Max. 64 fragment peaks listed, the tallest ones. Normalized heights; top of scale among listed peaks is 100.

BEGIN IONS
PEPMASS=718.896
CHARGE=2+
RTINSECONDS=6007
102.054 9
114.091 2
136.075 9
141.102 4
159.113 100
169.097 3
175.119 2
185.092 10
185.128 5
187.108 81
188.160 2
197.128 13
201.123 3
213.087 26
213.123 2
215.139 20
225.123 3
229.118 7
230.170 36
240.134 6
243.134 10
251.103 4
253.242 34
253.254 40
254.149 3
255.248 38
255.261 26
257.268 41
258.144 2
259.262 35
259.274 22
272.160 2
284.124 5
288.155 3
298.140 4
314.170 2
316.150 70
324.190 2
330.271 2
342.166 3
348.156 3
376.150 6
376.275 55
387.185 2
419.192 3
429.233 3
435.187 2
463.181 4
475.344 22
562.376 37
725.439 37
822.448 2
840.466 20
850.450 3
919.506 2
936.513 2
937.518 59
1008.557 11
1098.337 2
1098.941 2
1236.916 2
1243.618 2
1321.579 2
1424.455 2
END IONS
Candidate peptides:
#1 SVEIAPDYSVK(+229.16) [very strong, 99%]
Modifications: a TMT 6/10/11-plex tag on K11; Formula: C62[13C]4H106N13[15N]O21; Share of listed intensity explained: 68%; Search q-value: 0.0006; From protein: VWFD domain-containing protein (MGAL_10B075027, A0A8B6DL53); Position in protein: 1102-1112; Taxon: Mytilus galloprovincialis; Neutral mass: 1435.777 Da
Matched peaks:
- imm. E, 102.054
- imm. Y, 136.075
- a(2), 159.113
- b(2)-H2O, 169.097
- internal PD-CO, 185.092
- internal IA, 185.128
- b(2), 187.108
- internal VE-CO, 201.123
- internal PD, 213.087
- internal EI-CO, 215.139
- internal EI-H2O, 225.123
- internal VE, 229.118
- cleaved tag, 230.170
- internal EI, 243.134
- internal YS, 251.103
- internal APD, 284.124
- a(3), 288.155
- b(3)-H2O, 298.140
- internal EIA, 314.170
- b(3), 316.150
- internal PDY, 376.150
- y(1), 376.275
- b(4), 429.233
- internal PDYS, 463.181
- y(2), 475.344
- y(3), 562.376
- y(4), 725.439
- y(5)-H2O, 822.448
- y(5), 840.466
- y(6)-H2O, 919.506
- y(6), 937.518
- y(7), 1008.557

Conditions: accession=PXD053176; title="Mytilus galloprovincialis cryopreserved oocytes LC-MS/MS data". Source organism: Mytilus galloprovincialis. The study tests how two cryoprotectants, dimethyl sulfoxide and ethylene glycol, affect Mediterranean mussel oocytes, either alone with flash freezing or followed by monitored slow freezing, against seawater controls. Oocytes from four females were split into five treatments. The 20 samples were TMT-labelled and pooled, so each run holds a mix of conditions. Conditions of this sample: material: oocytes; multiplexed conditions: seawater control, DMSO 1.5 M, ethylene glycol 1.5 M, each cryoprotectant with flash freezing or monitored slow freezing; fraction: 2. Proteolysis was carried out with trypsin. Instrument used: LTQ Orbitrap Elite.